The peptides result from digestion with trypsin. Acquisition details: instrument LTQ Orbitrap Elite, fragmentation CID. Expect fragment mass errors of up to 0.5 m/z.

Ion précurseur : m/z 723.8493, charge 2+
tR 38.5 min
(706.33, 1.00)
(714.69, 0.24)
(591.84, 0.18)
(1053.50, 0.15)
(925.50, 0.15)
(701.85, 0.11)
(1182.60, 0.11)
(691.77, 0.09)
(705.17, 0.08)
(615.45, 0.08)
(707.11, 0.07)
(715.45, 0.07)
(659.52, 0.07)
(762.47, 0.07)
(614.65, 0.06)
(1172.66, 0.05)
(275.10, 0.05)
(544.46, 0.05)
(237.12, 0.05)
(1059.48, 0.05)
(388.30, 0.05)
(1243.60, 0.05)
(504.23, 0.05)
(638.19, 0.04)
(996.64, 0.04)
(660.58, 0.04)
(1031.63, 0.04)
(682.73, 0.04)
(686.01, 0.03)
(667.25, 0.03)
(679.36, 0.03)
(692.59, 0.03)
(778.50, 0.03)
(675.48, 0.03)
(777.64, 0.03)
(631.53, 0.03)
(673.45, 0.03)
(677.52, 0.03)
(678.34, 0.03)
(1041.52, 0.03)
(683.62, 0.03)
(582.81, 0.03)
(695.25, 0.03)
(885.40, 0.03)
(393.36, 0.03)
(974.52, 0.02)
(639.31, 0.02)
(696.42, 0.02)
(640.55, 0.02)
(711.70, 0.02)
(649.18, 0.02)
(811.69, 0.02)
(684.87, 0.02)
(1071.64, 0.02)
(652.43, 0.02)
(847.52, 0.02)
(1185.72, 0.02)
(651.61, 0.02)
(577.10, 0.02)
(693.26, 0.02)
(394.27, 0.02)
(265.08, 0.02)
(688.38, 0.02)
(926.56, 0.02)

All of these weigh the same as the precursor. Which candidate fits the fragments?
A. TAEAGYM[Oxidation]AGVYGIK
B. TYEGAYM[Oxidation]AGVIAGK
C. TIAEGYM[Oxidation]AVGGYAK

Option B, TYEGAYM[Oxidation]AGVIAGK. Matching b and y ions: 4 for A, 17 for B and 1 for C.

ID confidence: confident
Interpreted peaks:
714.69	parent-18(2+)
591.84	y12(2+)
1053.50	y11
925.50	y9
1182.60	y12
615.45	y7
762.47	y8
1172.66	b11
544.46	y6
237.12	a2
1059.48	b10
388.30	y4
1243.60	b12
504.23	b5-18
996.64	y10
667.25	b6-18
1041.52	b10-18
885.40	b8-18
265.08	b2
926.56	y9 isotope